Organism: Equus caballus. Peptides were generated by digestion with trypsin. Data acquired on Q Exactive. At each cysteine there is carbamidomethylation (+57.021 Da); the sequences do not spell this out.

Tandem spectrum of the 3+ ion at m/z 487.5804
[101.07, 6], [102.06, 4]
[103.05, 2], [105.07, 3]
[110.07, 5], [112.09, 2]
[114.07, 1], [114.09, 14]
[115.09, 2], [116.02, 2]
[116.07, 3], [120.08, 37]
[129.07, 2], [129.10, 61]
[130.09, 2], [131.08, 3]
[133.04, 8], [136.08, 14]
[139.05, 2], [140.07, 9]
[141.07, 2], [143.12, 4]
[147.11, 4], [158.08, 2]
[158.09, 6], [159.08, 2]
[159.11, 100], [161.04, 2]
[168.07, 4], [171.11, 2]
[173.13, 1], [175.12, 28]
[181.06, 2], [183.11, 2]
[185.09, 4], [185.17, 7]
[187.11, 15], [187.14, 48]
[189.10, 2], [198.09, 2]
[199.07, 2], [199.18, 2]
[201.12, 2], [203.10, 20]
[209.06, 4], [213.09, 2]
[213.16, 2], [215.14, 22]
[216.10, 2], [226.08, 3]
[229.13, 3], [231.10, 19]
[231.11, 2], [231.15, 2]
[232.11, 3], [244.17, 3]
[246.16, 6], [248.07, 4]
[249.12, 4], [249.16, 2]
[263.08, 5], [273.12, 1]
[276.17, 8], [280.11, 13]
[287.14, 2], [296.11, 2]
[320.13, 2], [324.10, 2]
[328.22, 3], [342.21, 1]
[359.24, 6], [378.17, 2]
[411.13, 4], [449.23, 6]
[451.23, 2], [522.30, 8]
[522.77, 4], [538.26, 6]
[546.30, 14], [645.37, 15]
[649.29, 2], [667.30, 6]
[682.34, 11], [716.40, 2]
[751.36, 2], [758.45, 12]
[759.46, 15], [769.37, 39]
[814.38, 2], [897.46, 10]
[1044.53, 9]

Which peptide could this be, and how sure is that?
SVTEFKSCYLAR (99%)

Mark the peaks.
a_2: 159.11
y_6: 769.37
immonium F: 120.08
y_1: 175.12
int TE-CO: 203.10
int TE: 231.10
b_2: 187.11
immonium Y: 136.08
y_5: 682.34
y_7: 897.46
y_8: 1044.53
int FK: 276.17
immonium C(cam): 133.04
y_4: 522.30
y_1-NH3: 158.09
y_7++: 449.23
y_3: 359.24
y_2: 246.16
immonium E: 102.06
y_8++: 522.77
int SC: 248.07
int SCY: 411.13
y_2-NH3: 229.13
immonium R-NH3: 112.09
int CY: 324.10
int TEF: 378.17
int VT: 201.12
y_6-H2O: 751.36
int TE-H2O: 213.09
int CY-CO: 296.11
int VT-H2O: 183.11
y_3-NH3: 342.21
int VT-CO: 173.13
Likely co-fragmented peptide: CFESFER/2 at m/z 487.71, with y_3 451.23, y_4 538.26, y_5 667.30, y_6 814.38